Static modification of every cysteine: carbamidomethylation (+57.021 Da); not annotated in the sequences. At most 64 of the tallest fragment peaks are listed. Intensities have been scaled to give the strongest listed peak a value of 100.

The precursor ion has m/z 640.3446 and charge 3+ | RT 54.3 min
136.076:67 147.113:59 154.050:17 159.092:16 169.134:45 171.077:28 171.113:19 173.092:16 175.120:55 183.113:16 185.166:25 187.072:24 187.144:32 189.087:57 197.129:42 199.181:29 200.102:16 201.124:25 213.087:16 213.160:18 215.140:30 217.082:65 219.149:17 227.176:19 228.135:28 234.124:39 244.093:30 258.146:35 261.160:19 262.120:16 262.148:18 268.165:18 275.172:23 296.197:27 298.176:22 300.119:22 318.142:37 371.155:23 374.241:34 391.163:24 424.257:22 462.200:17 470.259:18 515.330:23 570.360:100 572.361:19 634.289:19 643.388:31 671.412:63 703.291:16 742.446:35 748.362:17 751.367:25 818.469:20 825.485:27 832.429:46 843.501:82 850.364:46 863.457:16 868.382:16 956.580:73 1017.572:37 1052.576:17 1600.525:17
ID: SETAADQFIITATPVVQK, probability 99%
Modified residues: none | Share of listed intensity explained: 44% | Cleavages seen: 11 of 17 | Precursor neutral mass: 1918.012 Da | Order not fixed by the main ion series: S1-E2, T3-Q7, P14-V15
Fragment annotation: 147.113 y1+, 189.087 a2+, 217.082 b2+, 258.146 y2-NH3+, 275.172 y2+, 296.197 PVV internal, 298.176 TPV internal, 300.119 b3-H2O+, 371.155 b4-H2O+, 374.241 y3+, 391.163 DQF internal, 424.257 PVVQ internal, 462.200 ADQF internal, 570.360 y5+, 671.412 y6+, 703.291 b7+, 742.446 y7+, 825.485 y8-H2O+, 843.501 y8+, 850.364 b8+, 956.580 y9+

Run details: Cleaved with trypsin. Fragmentation: HCD.